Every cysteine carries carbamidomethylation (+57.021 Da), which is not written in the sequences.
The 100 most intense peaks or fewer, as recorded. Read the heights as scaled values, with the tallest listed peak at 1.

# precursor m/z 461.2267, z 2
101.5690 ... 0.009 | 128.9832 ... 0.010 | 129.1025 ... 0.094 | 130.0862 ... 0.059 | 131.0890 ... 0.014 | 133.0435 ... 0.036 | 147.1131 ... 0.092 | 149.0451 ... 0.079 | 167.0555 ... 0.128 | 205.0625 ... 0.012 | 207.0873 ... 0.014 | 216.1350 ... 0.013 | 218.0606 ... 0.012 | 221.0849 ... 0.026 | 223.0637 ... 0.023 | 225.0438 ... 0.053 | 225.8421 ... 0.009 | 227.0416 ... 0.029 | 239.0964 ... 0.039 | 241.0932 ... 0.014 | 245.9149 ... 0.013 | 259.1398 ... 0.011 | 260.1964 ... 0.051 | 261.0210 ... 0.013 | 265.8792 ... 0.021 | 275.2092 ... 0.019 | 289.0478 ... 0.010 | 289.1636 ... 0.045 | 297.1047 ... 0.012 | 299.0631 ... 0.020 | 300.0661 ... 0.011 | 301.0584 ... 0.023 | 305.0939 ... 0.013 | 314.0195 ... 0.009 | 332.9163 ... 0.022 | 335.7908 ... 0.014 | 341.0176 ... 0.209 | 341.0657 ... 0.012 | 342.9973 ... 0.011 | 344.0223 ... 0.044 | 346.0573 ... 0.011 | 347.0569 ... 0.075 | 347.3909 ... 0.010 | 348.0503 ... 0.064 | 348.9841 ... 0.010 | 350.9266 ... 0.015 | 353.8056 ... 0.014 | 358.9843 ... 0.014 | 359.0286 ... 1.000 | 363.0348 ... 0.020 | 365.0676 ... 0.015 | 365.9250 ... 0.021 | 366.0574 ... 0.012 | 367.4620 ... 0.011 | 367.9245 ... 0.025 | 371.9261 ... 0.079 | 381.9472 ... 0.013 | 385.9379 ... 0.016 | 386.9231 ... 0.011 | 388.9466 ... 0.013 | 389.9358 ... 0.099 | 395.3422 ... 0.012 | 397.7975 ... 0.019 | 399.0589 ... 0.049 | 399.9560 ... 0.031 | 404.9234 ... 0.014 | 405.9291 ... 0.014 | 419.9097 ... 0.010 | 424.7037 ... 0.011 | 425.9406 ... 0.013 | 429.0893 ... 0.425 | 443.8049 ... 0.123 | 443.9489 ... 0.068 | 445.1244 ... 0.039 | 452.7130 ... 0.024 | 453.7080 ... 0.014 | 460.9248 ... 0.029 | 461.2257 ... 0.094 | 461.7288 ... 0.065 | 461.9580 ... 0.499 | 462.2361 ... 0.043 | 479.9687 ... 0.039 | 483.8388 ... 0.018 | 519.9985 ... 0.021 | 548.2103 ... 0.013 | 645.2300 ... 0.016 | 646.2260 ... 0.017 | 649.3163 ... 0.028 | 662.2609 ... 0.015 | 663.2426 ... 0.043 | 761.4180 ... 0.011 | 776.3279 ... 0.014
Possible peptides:
- CGSKDNIK: high, 90%
Chemical formula: C36H64N12O14S | Calculated monoisotopic mass: 920.4386 Da | Precursor error: +0.3 ppm | Intensity explained: 13% | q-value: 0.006 | Neutral mass: 920.439 Da | Order taken from the database: K4-D5
What each peak is: 129.1025 = y1-H2O, 130.0862 = y1-NH3, 131.0890 = y1-NH3 M+1, 133.0435 = a1, 147.1131 = y1, 218.0606 = b2, 260.1964 = y2, 305.0939 = b3, 452.7130 = prec-NH3++, 461.2257 = prec++, 461.7288 = prec++ M+1, 548.2103 = b5, 645.2300 = b6-NH3, 662.2609 = b6, 761.4180 = y7

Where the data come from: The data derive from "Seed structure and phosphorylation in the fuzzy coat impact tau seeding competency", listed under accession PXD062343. The sample comes from Homo sapiens. Sample conditions: treatment: SAPK4 (MAPK13) kinase. Proteolytic enzyme: trypsin. Tandem mass spectra were obtained on Orbitrap Exploris 480 by means of HCD fragmentation.